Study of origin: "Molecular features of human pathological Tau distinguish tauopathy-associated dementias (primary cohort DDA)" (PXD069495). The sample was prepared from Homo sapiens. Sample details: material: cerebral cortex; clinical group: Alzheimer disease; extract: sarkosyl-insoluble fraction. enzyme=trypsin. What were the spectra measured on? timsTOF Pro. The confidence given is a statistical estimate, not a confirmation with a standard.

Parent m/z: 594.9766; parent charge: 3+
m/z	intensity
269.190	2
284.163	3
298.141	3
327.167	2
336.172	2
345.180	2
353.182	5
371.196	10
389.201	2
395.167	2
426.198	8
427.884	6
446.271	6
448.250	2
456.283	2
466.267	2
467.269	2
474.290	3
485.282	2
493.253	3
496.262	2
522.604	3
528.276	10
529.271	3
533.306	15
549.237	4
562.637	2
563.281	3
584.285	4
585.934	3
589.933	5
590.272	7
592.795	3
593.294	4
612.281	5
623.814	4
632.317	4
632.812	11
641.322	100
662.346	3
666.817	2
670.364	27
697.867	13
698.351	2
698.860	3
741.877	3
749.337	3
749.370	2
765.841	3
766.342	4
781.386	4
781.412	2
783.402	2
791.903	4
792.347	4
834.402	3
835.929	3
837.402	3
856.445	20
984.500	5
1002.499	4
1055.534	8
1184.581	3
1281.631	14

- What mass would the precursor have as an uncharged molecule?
  The expression (m/z − 1.00728) × 3 evaluates to 1781.908 Da.

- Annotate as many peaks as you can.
  446.271 y4, 533.306 y5, 670.364 y6, 856.445 y7, 984.500 y8, 1055.534 y9, 528.276 y9^2, 1184.581 y10, 592.795 y10^2, 1281.631 y11, 641.322 y11^2, 697.867 y12^2, 791.903 y14^2, 389.201 b4, 327.167 y6-NH3^2, 584.285 y10-NH3^2, 632.317 y11-H2O^2, 632.812 y11-NH3^2, 783.402 y14-NH3^2, 284.163 b3-H2O, 371.196 b4-H2O, 781.412 b8-H2O, 298.141 internal PEA, 426.198 internal PEAQ, 612.281 internal PEAQW, 749.337 internal PEAQWH, 593.294 y10^2 M+1

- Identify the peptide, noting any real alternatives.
  LSTSIPEAQWHSSLAR
Certainty: very high

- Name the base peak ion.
  The ion observed at m/z 641.322 is y11^2. It represents the last 11 residues (PEAQWHSSLAR), charge 2+.

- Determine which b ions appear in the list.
  b4.

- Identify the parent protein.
  Fatty acid synthase (FASN, P49327), residues 713 to 728.

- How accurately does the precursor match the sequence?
  Theoretical m/z 594.9760; mass error +1.1 ppm.